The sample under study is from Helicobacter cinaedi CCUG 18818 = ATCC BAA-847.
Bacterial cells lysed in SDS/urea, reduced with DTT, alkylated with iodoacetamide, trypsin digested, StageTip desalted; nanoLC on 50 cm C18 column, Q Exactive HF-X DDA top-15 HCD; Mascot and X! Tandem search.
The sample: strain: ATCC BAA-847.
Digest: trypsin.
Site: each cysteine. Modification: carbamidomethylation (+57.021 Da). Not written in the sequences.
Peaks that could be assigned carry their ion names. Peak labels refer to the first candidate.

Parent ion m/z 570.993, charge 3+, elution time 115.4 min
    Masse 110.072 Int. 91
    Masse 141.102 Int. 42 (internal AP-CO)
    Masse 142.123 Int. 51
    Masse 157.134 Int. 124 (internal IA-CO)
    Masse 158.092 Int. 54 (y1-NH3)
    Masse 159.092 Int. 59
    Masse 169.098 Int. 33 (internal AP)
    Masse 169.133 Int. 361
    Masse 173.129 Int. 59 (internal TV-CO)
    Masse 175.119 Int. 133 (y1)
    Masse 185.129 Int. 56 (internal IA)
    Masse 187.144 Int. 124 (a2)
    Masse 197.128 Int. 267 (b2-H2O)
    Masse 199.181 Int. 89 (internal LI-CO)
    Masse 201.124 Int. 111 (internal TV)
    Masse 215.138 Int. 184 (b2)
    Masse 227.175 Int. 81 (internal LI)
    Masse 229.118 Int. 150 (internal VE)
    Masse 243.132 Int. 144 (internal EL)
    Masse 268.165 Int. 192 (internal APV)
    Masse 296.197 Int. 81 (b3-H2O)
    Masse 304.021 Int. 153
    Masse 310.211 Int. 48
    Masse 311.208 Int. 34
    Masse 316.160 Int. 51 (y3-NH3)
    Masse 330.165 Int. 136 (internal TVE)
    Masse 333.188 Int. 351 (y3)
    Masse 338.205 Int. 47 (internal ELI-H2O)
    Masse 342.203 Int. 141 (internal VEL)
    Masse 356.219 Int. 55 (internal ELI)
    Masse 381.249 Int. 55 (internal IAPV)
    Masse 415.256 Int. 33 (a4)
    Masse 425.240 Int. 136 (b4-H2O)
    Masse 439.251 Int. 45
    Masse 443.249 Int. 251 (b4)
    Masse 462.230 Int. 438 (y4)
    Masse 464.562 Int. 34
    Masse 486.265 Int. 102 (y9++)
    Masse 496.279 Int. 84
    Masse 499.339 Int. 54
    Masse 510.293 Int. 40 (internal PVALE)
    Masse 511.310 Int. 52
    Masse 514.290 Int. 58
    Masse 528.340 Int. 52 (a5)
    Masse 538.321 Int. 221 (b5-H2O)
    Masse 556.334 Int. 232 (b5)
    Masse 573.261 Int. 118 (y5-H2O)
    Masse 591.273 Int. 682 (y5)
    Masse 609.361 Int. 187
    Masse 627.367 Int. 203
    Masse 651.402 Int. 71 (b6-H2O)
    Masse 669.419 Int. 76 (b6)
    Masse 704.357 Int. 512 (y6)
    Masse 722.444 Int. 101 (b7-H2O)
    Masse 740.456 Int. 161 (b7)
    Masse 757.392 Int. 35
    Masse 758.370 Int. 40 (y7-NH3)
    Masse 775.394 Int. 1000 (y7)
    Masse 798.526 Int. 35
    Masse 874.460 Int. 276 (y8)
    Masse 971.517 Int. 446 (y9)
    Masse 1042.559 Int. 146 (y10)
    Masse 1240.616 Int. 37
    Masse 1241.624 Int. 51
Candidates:
  ITVELIAPVALEEGTR (very high, 99%)
PTMs: none; Bond coverage: 12 of 15; Species: Helicobacter cinaedi; Residues whose order the peaks leave open: I1-T2, V3-E4, G14-T15